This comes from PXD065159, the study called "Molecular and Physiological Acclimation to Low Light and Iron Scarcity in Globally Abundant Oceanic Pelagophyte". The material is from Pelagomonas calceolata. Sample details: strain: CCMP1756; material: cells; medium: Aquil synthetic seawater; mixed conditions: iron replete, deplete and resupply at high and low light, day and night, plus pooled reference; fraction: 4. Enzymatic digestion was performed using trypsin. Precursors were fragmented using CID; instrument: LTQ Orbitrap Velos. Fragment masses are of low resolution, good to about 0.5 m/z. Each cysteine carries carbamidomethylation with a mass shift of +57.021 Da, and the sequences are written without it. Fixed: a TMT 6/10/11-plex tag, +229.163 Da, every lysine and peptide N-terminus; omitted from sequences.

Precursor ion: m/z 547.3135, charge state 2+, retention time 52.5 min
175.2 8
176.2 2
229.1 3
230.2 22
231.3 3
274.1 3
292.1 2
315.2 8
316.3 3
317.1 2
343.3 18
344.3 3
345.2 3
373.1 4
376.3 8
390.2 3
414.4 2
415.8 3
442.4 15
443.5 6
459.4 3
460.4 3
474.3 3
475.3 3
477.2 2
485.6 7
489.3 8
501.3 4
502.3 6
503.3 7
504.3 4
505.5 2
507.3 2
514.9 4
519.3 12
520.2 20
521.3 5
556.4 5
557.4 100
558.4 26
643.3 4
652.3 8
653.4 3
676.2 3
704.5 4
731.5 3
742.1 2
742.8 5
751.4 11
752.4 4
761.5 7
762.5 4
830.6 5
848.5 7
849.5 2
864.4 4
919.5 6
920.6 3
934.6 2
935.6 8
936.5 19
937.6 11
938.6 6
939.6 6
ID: LVDFGSAR, 99%
PTMs: only the fixed ones; Error: -0.5 ppm; Bonds covered: 7 of 7; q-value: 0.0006; Protein: cGMP-dependent protein kinase (PCAL00307_LOCUS21404, A0A7S4A749); Residues whose order the peaks leave open: none
What each peak is: 175.2 y1, 390.2 y4, 652.3 y6, 751.4 y7, 376.3 y7++, 343.3 b1, 442.4 b2, 557.4 b3, 704.5 b4, 761.5 b5, 848.5 b6, 919.5 b7, 519.3 y5-H2O, 520.2 y5-NH3, 830.6 b6-H2O, 414.4 a2, 315.2 a1 or y3-H2O, 443.5 b2 13C, 521.3 y5-NH3 13C, 558.4 b3 13C, 653.4 y6 13C, 752.4 y7 13C, 762.5 b5 13C, 849.5 b6 13C, 920.6 b7 13C